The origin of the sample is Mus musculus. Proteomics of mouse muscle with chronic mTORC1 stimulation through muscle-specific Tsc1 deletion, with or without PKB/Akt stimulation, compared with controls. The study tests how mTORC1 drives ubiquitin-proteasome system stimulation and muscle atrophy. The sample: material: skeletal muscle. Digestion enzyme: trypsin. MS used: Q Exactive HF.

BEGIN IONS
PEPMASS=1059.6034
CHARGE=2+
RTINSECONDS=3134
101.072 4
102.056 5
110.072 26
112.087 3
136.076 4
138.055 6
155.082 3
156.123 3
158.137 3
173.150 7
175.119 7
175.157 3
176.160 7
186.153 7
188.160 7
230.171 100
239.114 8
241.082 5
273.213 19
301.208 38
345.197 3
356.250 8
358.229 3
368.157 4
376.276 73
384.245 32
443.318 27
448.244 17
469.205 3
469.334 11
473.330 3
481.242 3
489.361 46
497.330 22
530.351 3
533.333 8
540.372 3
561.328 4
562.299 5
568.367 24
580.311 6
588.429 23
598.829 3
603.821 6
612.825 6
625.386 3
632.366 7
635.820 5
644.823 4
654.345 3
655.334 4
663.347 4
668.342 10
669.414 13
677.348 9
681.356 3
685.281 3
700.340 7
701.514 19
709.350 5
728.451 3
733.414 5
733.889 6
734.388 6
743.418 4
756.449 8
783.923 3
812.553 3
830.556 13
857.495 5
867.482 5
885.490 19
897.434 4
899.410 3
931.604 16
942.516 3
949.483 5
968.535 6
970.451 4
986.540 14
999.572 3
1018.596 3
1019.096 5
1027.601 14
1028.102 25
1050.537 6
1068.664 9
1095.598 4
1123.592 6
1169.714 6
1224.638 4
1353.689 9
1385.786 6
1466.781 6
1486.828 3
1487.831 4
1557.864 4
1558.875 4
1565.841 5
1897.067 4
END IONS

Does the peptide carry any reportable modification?
Yes, it bears a TMT 6/10/11-plex tag on the N-terminus, oxidation on M2 and a TMT 6/10/11-plex tag on K15.

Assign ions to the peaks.
y1+ +K[TMT6plex] (376.276), y2+ +I (489.361), y3+ +V (588.429), y4+ +L (701.514), y5+ +E (830.556), y6+ +T (931.604), y7+ +H (1068.664), y8+ +T (1169.714), y10+ +SE (1385.786), y11+ +T (1486.828), y12+ +A (1557.864), b1+ +[TMT6plex]-A (301.208), b2+ +M[Oxidation] (448.244), b3+ +I (561.328), b4+ +A (632.366), b5+ +T (733.414), b7+ +SE (949.483), b8+ +T (1050.537), b10++ +HT (644.823), b11++ +E (709.350), y5-H2O+ (812.553), b2-CH4SO+ (384.245), b3-CH4SO+ (497.330), b4-CH4SO+ (568.367), b5-CH4SO+ (669.414), b6-CH4SO+ (756.449), b7-CH4SO+ (885.490), b8-CH4SO+ (986.540), b9-CH4SO+ (1123.592), b10-CH4SO+ (1224.638), b10-H2O++ (635.820), b11-CH4SO+ (1353.689), b11-H2O++ (700.340), b13-CH4SO+ (1565.841), a1+ (273.213), a3+ (533.333), parent-CH4SO++ (1027.601), int ETH (368.157), int ETHT (469.205), int HTEL (481.242), immonium E (102.056), immonium H (110.072), tag ion (230.171), parent-CH4SO++ iso1 (1028.102), y11+ iso1 (1487.831), y12+ iso1 (1558.875)

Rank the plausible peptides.
#1 [TMT6plex]-AM[Oxidation]IATSETHTELVIK[TMT6plex] - firm